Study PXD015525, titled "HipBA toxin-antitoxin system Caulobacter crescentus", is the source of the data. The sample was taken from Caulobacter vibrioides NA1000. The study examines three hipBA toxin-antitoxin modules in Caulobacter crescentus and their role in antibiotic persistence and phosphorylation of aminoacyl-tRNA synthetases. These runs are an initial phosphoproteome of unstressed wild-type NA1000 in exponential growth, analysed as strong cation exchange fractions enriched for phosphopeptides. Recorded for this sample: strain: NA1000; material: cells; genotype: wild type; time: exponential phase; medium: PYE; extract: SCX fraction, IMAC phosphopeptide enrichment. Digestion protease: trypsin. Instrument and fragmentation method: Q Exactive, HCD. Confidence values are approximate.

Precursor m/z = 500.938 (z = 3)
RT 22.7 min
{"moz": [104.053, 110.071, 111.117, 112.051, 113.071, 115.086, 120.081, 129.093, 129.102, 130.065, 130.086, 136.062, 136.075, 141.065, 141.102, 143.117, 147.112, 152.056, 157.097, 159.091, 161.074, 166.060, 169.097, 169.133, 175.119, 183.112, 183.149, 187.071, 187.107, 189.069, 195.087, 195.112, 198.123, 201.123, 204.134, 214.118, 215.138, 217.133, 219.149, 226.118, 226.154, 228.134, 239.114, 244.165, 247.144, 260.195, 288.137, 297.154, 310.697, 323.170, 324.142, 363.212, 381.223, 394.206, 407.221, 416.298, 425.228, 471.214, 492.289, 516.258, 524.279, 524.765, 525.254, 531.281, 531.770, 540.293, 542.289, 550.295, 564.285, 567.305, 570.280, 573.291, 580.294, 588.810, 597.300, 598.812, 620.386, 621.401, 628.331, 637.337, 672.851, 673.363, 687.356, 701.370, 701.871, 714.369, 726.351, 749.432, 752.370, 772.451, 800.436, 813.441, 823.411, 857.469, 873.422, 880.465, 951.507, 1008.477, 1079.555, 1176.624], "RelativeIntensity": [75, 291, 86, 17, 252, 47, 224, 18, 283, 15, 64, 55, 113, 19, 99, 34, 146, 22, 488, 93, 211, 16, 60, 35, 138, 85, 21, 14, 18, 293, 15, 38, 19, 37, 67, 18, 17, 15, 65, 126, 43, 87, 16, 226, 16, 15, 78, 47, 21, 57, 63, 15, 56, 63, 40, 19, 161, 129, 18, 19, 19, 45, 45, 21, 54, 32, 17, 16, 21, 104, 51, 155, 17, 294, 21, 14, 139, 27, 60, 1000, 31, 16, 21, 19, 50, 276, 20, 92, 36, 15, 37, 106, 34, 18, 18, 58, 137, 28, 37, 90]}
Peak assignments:
147.112 y1
416.298 y3
620.386 y5
310.697 y5++
749.432 y6
880.465 y7
951.507 y8
1079.555 y9
540.293 y9++
1176.624 y10
588.810 y10++
637.337 y11++
425.228 y11+++
672.851 y12++
701.370 y13++
157.097 b2
228.134 b3
550.295 b6
752.370 b8
130.086 y1-NH3
531.281 y9-H2O++
531.770 y9-NH3++
580.294 y10-NH3++
628.331 y11-H2O++
129.102 a2
141.102 internal AP-CO
169.097 internal AP
187.071 internal EG
195.112 internal PP
198.123 internal PQ-CO
226.118 internal PQ
297.154 internal PQA
323.170 internal PPQ
394.206 internal APPQ
104.053 immonium M
120.081 immonium F
Assignment: VGAPPQAMEGFLRK (prob. 99%)
Formula: C67H109N19O18S | Monoisotopic mass: 1499.7919 Da | Share of listed intensity explained: 51% | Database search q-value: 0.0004 | Protein's organism: Caulobacter vibrioides | Order not shown by the fragments: G10-F11, L12-R13
Likely co-fragmented peptide: GMVFWHPK/2 at m/z 501.26, with b2 189.069, y2 244.165, b3 288.137, y3 381.223, y4 567.305, y5 714.369, y6 813.441